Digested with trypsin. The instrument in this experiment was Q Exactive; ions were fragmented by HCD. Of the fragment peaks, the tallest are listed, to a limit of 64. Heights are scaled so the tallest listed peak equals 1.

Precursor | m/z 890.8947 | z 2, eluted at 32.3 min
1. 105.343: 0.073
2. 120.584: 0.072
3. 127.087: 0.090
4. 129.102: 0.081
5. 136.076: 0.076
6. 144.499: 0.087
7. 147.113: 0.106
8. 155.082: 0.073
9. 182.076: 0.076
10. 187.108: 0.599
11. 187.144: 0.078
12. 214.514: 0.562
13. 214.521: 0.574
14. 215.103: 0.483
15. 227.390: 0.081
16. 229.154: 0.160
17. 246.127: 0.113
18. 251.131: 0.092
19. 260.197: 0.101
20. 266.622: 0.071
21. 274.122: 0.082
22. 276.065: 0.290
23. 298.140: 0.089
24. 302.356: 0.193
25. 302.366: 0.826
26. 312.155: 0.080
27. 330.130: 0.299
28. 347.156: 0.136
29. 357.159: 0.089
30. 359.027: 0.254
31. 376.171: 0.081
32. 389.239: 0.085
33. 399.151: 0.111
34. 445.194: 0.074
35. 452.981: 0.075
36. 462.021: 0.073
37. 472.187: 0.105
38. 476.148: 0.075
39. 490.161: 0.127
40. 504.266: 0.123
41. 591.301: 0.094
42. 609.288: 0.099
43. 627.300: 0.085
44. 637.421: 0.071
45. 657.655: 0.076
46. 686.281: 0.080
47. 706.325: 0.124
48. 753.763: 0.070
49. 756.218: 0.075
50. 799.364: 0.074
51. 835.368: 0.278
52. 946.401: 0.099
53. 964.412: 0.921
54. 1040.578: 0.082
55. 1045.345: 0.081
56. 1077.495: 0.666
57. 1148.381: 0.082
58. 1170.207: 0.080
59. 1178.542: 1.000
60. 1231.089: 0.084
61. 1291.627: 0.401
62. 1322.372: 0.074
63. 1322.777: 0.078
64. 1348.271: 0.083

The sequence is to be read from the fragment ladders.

A neutral mass of 1779.775 Da follows from the precursor at m/z 890.8947 with charge 2+.

The y-ion series, read from the C-terminus, with a start of 19.018 (water plus a proton):
y1 147.113: +128.095 = K
y2 260.197: +113.084 = L/I
y3 389.239: +129.042 = E
y4 504.266: +115.027 = D
y5 591.301: +87.035 = S
y6 706.325: +115.024 = D
y7 835.368: +129.043 = E
y8 964.412: +129.044 = E
y9 1077.495: +113.083 = L/I
y10 1178.542: +101.047 = T
y11 1291.627: +113.085 = L/I
The last y ion falls 489.16 short of MH+, which corresponds to an unread stretch

b-ion series, N-terminus onward, starting at 1.007 (a proton):
b2 215.103: +214.096 = a gap consistent with D + V
b3 330.130: +115.027 = D
b4 490.161: +160.031 = C(+57.02)

So far the sequence reads [gap 214.096]DC[Carbamidomethyl]LTLEEDSDELK, with masses in place of the unread parts. L stands for leucine or isoleucine, which have the same mass.

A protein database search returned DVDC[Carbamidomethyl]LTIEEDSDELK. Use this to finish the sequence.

214.096: DV, 214.095 by calculation
The peptide's calculated mass is 1779.772 Da.

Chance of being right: 99%
Explained peaks: y1-H2O 129.102, y1 147.113, a2 187.108, b2 215.103, internal C[Carbamidomethyl]L-CO 246.127, y2 260.197, internal C[Carbamidomethyl]L 274.122, internal DC[Carbamidomethyl] 276.065, b3 330.130, y3 389.239, internal SDEL 445.194, b4 490.161, y4 504.266, y5 591.301, b6-H2O 686.281, y6 706.325, b7-H2O 799.364, y7 835.368, y8 964.412, y9 1077.495, y10 1178.542, y11 1291.627